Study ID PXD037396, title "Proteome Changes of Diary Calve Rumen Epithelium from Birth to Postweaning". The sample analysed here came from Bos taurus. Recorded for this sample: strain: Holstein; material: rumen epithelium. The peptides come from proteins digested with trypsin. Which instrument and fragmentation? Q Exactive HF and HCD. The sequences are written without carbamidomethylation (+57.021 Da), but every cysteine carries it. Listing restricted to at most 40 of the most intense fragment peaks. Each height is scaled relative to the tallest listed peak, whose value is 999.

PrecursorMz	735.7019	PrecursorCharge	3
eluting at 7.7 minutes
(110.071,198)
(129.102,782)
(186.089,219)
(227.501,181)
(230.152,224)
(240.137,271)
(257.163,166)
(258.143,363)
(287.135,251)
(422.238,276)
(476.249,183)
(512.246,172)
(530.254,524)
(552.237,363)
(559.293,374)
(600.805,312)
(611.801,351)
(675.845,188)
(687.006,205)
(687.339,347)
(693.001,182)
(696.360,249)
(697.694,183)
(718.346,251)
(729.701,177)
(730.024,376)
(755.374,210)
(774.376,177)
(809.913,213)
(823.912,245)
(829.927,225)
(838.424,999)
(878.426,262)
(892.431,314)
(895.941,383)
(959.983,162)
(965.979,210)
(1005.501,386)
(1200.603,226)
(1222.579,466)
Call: GGATKDPVEKPGNVHHHFQK + a sodium ion in place of a proton (+21.982 Da) (site open)
Certainty: tentative
Peak assignments: [(110.071, "immonium H"), (129.102, "y1-H2O"), (186.089, "b3"), (230.152, "internal-TK"), (257.163, "y2-H2O"), (258.143, "y2-NH3"), (287.135, "b4"), (422.238, "y3"), (476.249, "internal-PVE[Cation:Na]K"), (512.246, "b6-H2O"), (530.254, "b6"), (559.293, "y4"), (600.805, "y10(2+)"), (696.360, "y5"), (729.701, "precursor-H2O(3+)"), (730.024, "precursor-NH3(3+)"), (755.374, "b15(2+)"), (823.912, "b16(2+)"), (829.927, "y14-NH3(2+)"), (838.424, "y14(2+)"), (892.431, "b17(2+)"), (895.941, "y15(2+)"), (959.983, "y16(2+)"), (965.979, "b18(2+)"), (1005.501, "b10"), (1200.603, "y10")]